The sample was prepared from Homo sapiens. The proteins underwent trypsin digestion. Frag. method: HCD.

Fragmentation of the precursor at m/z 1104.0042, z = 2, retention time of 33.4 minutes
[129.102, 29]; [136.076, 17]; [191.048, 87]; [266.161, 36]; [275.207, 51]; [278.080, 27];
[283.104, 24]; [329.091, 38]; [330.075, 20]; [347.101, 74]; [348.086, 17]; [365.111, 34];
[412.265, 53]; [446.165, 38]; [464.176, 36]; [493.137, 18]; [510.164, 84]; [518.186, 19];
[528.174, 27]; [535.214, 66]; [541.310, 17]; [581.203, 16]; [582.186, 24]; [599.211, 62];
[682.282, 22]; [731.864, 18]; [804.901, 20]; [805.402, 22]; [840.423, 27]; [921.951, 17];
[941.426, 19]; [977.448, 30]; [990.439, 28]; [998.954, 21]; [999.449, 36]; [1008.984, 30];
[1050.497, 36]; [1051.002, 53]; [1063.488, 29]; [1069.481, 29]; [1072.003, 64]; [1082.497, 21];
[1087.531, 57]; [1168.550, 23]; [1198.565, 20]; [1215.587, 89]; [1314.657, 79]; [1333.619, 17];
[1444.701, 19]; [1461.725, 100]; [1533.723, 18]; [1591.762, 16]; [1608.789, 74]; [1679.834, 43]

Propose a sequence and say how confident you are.
(carb)-M(ox)SSYAFFVQTC(cam)REEHKK (confidence 99%)

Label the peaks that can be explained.
y2 at 275.207, y3 at 412.265, y4 at 541.310, y8 at 1087.531, y9 at 1215.587, y10 at 1314.657, y11 at 1461.725, y12 at 1608.789, y12++ at 804.901, y13 at 1679.834, y13++ at 840.423, y14++ at 921.951, y16++ at 1008.984, b1 at 191.048, b2 at 278.080, b3 at 365.111, b4 at 528.174, b5 at 599.211, y1-H2O at 129.102, y9-NH3 at 1198.565, y11-NH3 at 1444.701, y12-NH3 at 1591.762, b3-H2O at 347.101, b4-CH4SO at 464.176, b4-H2O at 510.164, b5-CH4SO at 535.214, b5-H2O at 581.203, b6-CH4SO at 682.282, p-CH4SO++ at 1072.003, HK internal at 266.161, imm(Y) at 136.076, y12++ isotope at 805.402

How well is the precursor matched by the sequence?
By calculation the m/z is 1104.0041, which means an error of +0.1 ppm.

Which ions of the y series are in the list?
y2, y3, y4, y8, y9, y10, y11, y12, y13, y14 and y16.

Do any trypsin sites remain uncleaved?
2 found, after R12 and K16.